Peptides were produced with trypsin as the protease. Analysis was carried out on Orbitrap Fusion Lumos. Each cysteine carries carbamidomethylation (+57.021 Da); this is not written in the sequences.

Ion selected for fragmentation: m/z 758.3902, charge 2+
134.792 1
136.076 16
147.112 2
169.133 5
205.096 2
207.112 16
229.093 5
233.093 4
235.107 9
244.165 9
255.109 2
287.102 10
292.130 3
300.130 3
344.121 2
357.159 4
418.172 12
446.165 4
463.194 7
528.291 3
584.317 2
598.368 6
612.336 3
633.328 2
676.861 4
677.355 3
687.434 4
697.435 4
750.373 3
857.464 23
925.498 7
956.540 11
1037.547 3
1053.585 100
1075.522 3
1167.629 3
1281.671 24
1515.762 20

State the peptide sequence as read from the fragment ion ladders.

The precursor's neutral mass is 1514.766 Da, given m/z 758.3902 and charge 2+.

The y series goes from the C-terminus, and its starting value is water plus a proton (19.018):
y1 147.112: +128.094 = K
y2 244.165: +97.053 = P
y 598.368: +354.203 = residues not identified by this step
y 697.435: +99.067 = V
y 857.464: +160.029 = C(+57.02)
y 956.540: +99.076 = V
y 1053.585: +97.045 = P
y 1167.629: +114.044 = N
y 1281.671: +114.042 = a mass that would fit N, or G + G
MH+ minus the last y ion: 234.10 = tentatively A + Y, or F + S, or H + P, order unknown

b ladder from the N-terminus, baseline proton = 1.007:
b2 235.107: +234.100 = tentatively A + Y, or F + S, or H + P, order unknown
b3 292.130: +57.023 = G
b5 463.194: +171.064 = tentatively G + N, order unknown

Joining the ladders at b 292.130 and y 1167.629: 57.02 = G

What the steps support is <gap 234.100>GGNPVCV<gap 354.203>PK; they leave the rest open.

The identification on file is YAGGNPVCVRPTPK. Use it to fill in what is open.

The gap of 234.100 is YA, calculated 234.100.
The gap of 354.203 is RPT, calculated 354.202.
Whole peptide: calculated 1514.766 Da, measured 1514.766.

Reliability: 0.99
Fragment matches: 136.08 is imm. Y, 147.11 is y1+, 207.11 is a2+, 229.09 is GGN internal, 235.11 is b2+, 244.17 is y2+, 292.13 is b3+, 300.13 is AGGN internal, 357.16 is PVC internal, 446.17 is b5-NH3+, 463.19 is b5+, 584.32 is y10++, 598.37 is y5+, 676.86 is y13++, 697.44 is y6+, 857.46 is y7+, 956.54 is y8+, 1053.59 is y9+, 1167.63 is y10+, 1281.67 is y12+